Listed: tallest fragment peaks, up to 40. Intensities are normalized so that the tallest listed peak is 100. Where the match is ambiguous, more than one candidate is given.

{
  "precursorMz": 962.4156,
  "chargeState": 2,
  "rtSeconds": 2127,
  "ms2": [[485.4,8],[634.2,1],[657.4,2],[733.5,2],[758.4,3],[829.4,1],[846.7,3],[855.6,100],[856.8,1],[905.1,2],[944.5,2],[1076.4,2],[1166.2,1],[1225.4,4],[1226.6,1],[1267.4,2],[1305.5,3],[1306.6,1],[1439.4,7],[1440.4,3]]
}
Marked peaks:
| m/z | ion |
|---|---|
| 485.4 | y4 |
| 657.4 | y6 +GD |
| 758.4 | y7 +T |
| 829.4 | y8 +A |
| 1305.5 | y13 |
| 855.6 | y16^2 +PFC[Carbamidomethyl] |
| 1267.4 | b12 |
| 1439.4 | b14 +GD |
| 1440.4 | b14 13C |
Possible peptides: {"DVPFC[Carbamidomethyl]GGDC[Carbamidomethyl]SATGDPQLK": "99%"}
Chemical formula: C79H122N22O30S2; Monoisotopic mass: 1922.8139 Da; Explained intensity: 86%; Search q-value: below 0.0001; Precursor neutral mass: 1922.817 Da

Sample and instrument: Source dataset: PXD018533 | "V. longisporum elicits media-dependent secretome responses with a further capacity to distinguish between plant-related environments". The biological source of the sample is Verticillium longisporum. The protease used was trypsin. Mass spectrometer LTQ Orbitrap Velos, fragmentation CID. Fragment m/z values are accurate only to about 0.5.